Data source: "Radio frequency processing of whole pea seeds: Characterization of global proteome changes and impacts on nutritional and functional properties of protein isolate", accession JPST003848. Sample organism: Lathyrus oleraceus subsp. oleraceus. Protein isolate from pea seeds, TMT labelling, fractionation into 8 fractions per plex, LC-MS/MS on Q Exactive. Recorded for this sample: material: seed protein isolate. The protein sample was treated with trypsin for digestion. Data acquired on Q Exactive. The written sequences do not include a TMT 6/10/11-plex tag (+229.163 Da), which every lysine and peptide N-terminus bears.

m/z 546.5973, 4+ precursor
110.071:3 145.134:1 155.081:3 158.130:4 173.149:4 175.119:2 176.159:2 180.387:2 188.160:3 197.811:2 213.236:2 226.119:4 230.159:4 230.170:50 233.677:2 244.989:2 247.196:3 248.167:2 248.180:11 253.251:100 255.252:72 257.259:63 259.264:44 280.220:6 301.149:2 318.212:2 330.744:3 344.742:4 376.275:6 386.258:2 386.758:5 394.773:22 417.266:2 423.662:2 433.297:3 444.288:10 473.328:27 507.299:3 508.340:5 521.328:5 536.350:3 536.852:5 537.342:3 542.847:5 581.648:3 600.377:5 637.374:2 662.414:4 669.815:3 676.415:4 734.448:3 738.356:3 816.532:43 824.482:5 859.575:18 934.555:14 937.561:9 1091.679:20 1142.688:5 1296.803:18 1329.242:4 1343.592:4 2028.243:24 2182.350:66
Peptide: KTQAPGAGPSKPK 0.99
Formula: C87[13C]16H175N21[15N]4O25
Theoretical neutral mass: 2182.3609 Da
Error: -0.4 ppm
Protein: T-complex protein 1 subunit gamma (KIW84_013250, A0A9D5BJK4)
Location: 610-622
Measured neutral mass: 2182.360 Da
Order taken from the database: K1-T2, G8-K11
Peak labels: 230.170 cleaved tag, 344.742 b2^2, 376.275 y1, 444.288 b4^2, 473.328 y2, 521.328 b6^2, 536.350 y6^2, 600.377 y8^2, 816.532 b3, 1296.803 y9